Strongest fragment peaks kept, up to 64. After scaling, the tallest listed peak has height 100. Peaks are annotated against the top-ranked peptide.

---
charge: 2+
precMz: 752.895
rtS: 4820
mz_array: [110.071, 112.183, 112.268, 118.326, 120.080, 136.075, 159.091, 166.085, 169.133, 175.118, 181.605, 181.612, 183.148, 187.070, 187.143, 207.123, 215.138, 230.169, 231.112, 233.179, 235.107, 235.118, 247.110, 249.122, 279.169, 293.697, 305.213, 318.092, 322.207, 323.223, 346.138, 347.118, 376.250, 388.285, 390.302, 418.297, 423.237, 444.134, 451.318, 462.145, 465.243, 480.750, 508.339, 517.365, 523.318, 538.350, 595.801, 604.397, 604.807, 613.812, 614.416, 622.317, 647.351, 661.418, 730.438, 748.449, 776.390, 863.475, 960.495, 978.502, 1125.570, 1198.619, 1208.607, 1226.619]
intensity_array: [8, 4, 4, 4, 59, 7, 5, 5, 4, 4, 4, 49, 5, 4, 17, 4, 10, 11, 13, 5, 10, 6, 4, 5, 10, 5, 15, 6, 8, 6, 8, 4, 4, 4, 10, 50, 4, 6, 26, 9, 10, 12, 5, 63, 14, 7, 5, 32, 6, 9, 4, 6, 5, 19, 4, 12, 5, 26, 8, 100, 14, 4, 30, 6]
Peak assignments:
120.080 Imm-F
166.085 y1
187.143 internal TL-CO
215.138 internal TL
231.112 internal FT-H2O
249.122 internal FT
279.169 y2
305.213 cleaved tag
318.092 internal SDD
347.118 internal SGSD
390.302 a1
418.297 b1
517.365 b2
604.397 b3
661.418 b4
730.438 b5-H2O
748.449 b5
863.475 b6
960.495 b7-H2O
978.502 b7
1125.570 b8
1198.619 a9
1208.607 b9-H2O
1226.619 b9
Candidate sequences:
- (tmtpro)-LVSGSDDFTLF: 99%
Mods: a TMTpro tag on the N-terminus | Matched intensity: 63% | Backbone bonds with an ion: 10 of 10 | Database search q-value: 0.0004 | Specificity: one end was not made by the enzyme

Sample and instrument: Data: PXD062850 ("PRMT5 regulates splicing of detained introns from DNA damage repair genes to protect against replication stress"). The sample was prepared from Homo sapiens. Recorded for this sample: material: Merkel cell carcinoma cells. enzyme=trypsin. Recorded with HCD fragmentation (instrument: Orbitrap Eclipse).